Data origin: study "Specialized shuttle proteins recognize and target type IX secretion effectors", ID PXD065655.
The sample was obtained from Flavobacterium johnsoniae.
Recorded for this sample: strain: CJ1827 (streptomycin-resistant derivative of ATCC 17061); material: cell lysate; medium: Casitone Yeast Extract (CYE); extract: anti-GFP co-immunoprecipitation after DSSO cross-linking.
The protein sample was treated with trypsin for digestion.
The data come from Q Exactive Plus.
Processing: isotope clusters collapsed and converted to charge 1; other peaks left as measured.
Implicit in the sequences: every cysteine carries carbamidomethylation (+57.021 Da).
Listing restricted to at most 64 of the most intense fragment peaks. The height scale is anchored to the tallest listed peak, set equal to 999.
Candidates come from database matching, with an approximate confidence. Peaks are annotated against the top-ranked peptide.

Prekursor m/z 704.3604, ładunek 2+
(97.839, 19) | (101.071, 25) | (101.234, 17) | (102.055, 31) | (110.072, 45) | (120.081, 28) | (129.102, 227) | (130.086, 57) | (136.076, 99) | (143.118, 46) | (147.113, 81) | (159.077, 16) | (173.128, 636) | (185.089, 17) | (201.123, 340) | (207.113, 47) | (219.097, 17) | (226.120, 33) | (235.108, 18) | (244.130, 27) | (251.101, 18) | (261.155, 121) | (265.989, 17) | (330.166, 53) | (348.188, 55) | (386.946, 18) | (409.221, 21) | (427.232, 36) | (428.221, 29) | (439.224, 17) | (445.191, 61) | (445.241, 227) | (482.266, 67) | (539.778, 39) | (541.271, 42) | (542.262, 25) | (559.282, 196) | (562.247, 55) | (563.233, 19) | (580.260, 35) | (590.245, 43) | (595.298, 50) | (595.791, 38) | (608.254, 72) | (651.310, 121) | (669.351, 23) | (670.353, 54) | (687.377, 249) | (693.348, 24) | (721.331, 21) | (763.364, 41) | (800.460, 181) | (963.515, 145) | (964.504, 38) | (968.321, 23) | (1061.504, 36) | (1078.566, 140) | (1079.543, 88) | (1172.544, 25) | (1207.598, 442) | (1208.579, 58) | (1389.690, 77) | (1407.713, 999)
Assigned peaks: imm(E) = 102.055; y1-H2O = 129.102; y1-NH3 = 130.086; imm(Y) = 136.076; y1 = 147.113; a2 = 173.128; b2 = 201.123; y2-NH3 = 244.130; y2 = 261.155; b3 = 330.166; y3 = 348.188; y4-H2O = 427.232; b4 = 445.191; y4 = 445.241; y8++ = 482.266; y9++ = 539.778; y5-H2O = 541.271; y5-NH3 = 542.262; y5 = 559.282; a5 = 580.260; b5-H2O = 590.245; y10-H2O++ = 595.298; y10-NH3++ = 595.791; b5 = 608.254; y6-NH3 = 670.353; y6 = 687.377; a6 = 693.348; b6 = 721.331; y7 = 800.460; y8 = 963.515; y10 = 1207.598; precursor = 1407.713
Possible peptides:
#1 SLEDYIKNPSNK [99%]
PTMs: none
Chemical formula: C61H98N16O22
Theoretical neutral mass: 1406.7042 Da
Intensity explained: 80%
Backbone bonds with an ion: 10 of 11
From protein: Tetratricopeptide repeat-containing protein (SAMN05444388_1117, A0A1M5T6F1)
Location: 325-336
Precursor neutral mass: 1406.706 Da
Stretches of unproven order: S1-L2